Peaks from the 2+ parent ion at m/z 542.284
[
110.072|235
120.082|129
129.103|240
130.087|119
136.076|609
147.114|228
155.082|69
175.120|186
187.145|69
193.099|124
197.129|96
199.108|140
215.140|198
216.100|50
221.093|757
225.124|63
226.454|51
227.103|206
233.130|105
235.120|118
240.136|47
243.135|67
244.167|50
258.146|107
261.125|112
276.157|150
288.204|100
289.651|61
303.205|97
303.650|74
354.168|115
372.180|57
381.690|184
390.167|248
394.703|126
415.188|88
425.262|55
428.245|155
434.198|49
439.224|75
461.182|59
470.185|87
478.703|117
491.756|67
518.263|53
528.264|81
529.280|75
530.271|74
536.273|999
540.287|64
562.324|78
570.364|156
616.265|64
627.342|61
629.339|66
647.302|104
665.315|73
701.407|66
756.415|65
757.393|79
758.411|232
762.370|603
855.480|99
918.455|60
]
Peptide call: GGGGPGMGPIGVK
Estimated confidence: very likely, 90%
PTMs: none
Share of listed intensity explained: 12%
Backbone bonds with an ion: 5 of 12
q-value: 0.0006
Termini: one end was not made by the enzyme
Labelled peaks:
[
110.072|235 n/a
120.082|129 n/a
129.103|240 y1-H2O
130.087|119 y1-NH3
136.076|609 n/a
147.114|228 y1
155.082|69 n/a
175.120|186 n/a
187.145|69 n/a
193.099|124 n/a
197.129|96 n/a
199.108|140 n/a
215.140|198 n/a
216.100|50 n/a
221.093|757 n/a
225.124|63 n/a
226.454|51 n/a
227.103|206 n/a
233.130|105 n/a
235.120|118 n/a
240.136|47 n/a
243.135|67 n/a
244.167|50 n/a
258.146|107 n/a
261.125|112 n/a
276.157|150 n/a
288.204|100 n/a
289.651|61 n/a
303.205|97 y3
303.650|74 n/a
354.168|115 n/a
372.180|57 n/a
381.690|184 n/a
390.167|248 n/a
394.703|126 n/a
415.188|88 n/a
425.262|55 n/a
428.245|155 y9²⁺
434.198|49 n/a
439.224|75 n/a
461.182|59 n/a
470.185|87 n/a
478.703|117 n/a
491.756|67 n/a
518.263|53 n/a
528.264|81 n/a
529.280|75 n/a
530.271|74 n/a
536.273|999 n/a
540.287|64 n/a
562.324|78 n/a
570.364|156 y6
616.265|64 n/a
627.342|61 n/a
629.339|66 n/a
647.302|104 n/a
665.315|73 n/a
701.407|66 y7
756.415|65 n/a
757.393|79 n/a
758.411|232 n/a
762.370|603 n/a
855.480|99 y9
918.455|60 n/a
]

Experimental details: Proteins were cut into peptides with trypsin. Fragment ions were generated by HCD.